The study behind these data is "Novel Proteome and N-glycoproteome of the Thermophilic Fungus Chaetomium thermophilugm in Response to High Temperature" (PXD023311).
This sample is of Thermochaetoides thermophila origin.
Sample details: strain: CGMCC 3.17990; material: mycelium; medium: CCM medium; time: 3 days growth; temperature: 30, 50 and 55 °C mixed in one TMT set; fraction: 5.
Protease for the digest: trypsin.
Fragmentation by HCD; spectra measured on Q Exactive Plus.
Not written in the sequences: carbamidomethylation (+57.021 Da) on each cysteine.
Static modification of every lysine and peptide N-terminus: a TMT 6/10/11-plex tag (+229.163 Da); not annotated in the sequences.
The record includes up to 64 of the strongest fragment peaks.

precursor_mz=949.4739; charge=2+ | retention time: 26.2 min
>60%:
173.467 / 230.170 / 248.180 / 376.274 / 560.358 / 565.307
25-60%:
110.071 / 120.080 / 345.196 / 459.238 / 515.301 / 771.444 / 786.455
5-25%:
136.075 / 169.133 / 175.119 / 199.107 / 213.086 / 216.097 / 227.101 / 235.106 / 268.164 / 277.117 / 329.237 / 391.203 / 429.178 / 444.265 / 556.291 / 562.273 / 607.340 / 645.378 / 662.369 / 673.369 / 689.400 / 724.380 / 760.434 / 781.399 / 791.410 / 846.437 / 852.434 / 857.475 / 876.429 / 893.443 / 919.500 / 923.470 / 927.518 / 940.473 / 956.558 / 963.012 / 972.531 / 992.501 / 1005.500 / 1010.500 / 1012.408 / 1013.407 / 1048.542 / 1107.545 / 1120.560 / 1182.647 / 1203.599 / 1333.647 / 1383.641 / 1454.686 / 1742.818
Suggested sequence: DVAFEVDNVDGVYAR 99%
Elemental formula: C81[13C]4H129N20[15N]O28
Theoretical neutral mass: 1896.9420 Da
Explained intensity: 33%
Protein's organism: Chaetomium thermophilum
Measured neutral mass: 1896.933 Da
Residues the ladder does not order: V6-D7, N8-D10, G11-A14
Identified fragments: 120.080 -> F immonium, 136.075 -> Y immonium, 175.119 -> y1+, 230.170 -> cleaved tag, 345.196 -> b1+, 444.265 -> b2+, 515.301 -> b3+, 565.307 -> y5+, 662.369 -> b4+, 791.410 -> b5+, 893.443 -> y8+, 940.473 -> parent-H2O++, 1005.500 -> b7+, 1107.545 -> y10+, 1333.647 -> b10+, 1383.641 -> y12+, 1454.686 -> y13+